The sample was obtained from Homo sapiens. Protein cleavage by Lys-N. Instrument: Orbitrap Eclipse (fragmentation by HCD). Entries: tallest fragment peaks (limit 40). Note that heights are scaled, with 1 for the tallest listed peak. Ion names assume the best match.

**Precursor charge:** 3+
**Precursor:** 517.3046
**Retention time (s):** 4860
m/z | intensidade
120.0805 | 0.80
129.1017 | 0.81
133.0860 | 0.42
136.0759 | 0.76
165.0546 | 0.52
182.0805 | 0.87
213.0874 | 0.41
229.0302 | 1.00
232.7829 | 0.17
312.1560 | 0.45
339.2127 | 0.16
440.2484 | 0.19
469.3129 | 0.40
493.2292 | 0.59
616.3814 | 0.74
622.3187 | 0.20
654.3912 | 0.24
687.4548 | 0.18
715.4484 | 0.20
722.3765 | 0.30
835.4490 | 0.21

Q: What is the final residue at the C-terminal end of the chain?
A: Tyrosine [Y].

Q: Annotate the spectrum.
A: y1 = 182.0805; F immonium = 120.0805; Y immonium = 136.0759; b5 = 616.3814; y4 = 493.2292; PDV internal = 312.1560; PD internal = 213.0874; b4 = 469.3129; y6 = 722.3765; y11^2 = 654.3912; y7 = 835.4490; b6 = 715.4484; KPDV internal = 440.2484; a6 = 687.4548

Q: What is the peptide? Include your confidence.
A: KNILFVITKPDVY 99%

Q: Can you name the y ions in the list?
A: y1, y4, y6, y7 and y11.

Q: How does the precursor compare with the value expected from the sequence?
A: The calculated m/z is 517.3045, so the error is +0.3 ppm.

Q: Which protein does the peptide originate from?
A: Nascent polypeptide-associated complex subunit alpha (NACA, Q13765), residues 100 to 112 (other genes whose proteins hold it: 1).

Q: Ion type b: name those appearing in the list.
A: b4, b5 and b6.